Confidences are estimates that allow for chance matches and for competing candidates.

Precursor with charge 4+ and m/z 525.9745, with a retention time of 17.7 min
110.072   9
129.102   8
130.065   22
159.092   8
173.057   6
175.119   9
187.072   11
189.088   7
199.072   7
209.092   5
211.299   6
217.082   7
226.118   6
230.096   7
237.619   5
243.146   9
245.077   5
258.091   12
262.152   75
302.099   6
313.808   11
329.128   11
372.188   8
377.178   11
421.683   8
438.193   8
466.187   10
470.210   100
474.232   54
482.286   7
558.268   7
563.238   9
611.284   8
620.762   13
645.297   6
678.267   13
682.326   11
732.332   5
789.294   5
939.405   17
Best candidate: NKEWSSEDGEPC[Carbamidomethyl]AHPN[Deamidated]SR
Certainty: secure
Close rivals: none
Mods: carbamidomethylation on C12 and deamidation on N16
Molecular formula: C85H125N27O34S
Theoretical neutral mass: 2099.8603 Da
Precursor mass error: +4.1 ppm
Matched intensity: 89%
Bonds covered: 15 of 17
Taxon: Homo sapiens
Residues the ladder does not order: N1-K2, G9-E10
Interpreted peaks:
110.072   9 = imm(H)
129.102   8 = unassigned
130.065   22 = unassigned
159.092   8 = imm(W)
173.057   6 = internal DG
175.119   9 = y1
187.072   11 = internal GE
189.088   7 = internal SE-CO
199.072   7 = internal SE-H2O
209.092   5 = unassigned
211.299   6 = unassigned
217.082   7 = internal SE
226.118   6 = b2-NH3
230.096   7 = internal PC[Carbamidomethyl]-CO
237.619   5 = y4(2+)
243.146   9 = b2
245.077   5 = internal ED
258.091   12 = internal PC[Carbamidomethyl]
262.152   75 = y2
302.099   6 = internal EDG
313.808   11 = y8(3+)
329.128   11 = internal PC[Carbamidomethyl]A
372.188   8 = b3
377.178   11 = y3
421.683   8 = y7(2+)
438.193   8 = unassigned
466.187   10 = internal PC[Carbamidomethyl]AH
470.210   100 = y8(2+)
474.232   54 = y4
482.286   7 = unassigned
558.268   7 = b4
563.238   9 = y10(2+)
611.284   8 = y5
620.762   13 = y11(2+)
645.297   6 = b5
678.267   13 = internal PC[Carbamidomethyl]AHPN[Deamidated]
682.326   11 = y6
732.332   5 = b6
789.294   5 = unassigned
939.405   17 = y8

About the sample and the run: Source species: Homo sapiens. Protein digestion was performed with trypsin. Fragmentation: HCD; instrument: Q Exactive.